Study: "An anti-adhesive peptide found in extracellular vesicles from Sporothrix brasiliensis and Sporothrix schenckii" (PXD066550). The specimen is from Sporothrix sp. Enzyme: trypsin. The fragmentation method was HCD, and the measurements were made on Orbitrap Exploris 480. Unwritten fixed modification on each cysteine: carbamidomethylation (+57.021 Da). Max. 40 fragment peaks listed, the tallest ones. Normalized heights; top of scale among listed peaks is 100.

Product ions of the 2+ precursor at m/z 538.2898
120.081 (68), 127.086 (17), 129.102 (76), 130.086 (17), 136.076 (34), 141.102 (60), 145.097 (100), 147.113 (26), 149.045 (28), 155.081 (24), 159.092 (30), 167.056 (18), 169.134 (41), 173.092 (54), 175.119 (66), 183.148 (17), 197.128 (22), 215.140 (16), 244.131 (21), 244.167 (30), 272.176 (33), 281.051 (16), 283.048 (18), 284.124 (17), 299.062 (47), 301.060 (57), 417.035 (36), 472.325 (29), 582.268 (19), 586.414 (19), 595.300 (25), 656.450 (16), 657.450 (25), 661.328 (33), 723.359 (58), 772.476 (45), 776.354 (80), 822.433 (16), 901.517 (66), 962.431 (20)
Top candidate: VGPVQFWSR 0.99
Elemental formula: C51H74N14O12
Cleavages seen: 4 of 8
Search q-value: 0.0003
Measured neutral mass: 1074.565 Da
Order not shown by the fragments: V1-P3, F6-S8
Matched peaks: 120.08 (imm F) | 129.10 (a2) | 159.09 (imm W) | 175.12 (y1) | 595.30 (y4) | 723.36 (y5) | 822.43 (y6)